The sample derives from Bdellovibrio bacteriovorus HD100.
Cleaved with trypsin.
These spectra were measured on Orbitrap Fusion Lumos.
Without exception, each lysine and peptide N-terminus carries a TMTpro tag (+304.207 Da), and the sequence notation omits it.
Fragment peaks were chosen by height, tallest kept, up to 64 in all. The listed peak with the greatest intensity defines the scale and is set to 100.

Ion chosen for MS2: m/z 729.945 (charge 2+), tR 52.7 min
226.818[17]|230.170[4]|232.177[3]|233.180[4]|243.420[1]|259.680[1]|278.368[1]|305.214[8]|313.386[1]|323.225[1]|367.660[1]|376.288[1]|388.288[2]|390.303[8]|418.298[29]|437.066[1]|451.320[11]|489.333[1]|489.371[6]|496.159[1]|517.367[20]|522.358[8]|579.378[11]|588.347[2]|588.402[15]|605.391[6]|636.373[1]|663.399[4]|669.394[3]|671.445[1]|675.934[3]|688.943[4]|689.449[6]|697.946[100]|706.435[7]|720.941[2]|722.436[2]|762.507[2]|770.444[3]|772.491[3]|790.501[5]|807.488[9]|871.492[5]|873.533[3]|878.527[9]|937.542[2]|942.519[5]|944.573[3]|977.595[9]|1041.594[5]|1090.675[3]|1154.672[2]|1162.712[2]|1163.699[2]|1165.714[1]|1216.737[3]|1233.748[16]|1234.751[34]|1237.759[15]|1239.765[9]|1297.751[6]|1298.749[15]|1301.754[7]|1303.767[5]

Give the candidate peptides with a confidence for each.
- LVATTM[+15.9949]AK, probability 0.99

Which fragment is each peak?
697.95: precursor-CH4SO^2+
418.30: b1
517.37: b2
588.40: b3
451.32: y1
878.53: y6-CH4SO
977.60: y7-CH4SO
807.49: y5-CH4SO
390.30: a1
305.21: tag ion
522.36: y2
689.45: b4
605.39: y3-CH4SO
489.37: a2
942.52: y6
871.49: y5
790.50: b5
1041.59: y7
944.57: b7-CH4SO
770.44: y4
873.53: b6-CH4SO
772.49: b5-H2O
669.39: y3
762.51: a5
937.54: b6
720.94: precursor-H2O^2+
671.45: b4-H2O

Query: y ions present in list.
y1, y2, y3, y4, y5, y6 and y7.

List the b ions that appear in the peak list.
b1, b2, b3, b4, b5 and b6.

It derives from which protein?
Isovaleryl-CoA dehydrogenase (Bd1201, Q6MNP2), residues 363 to 370.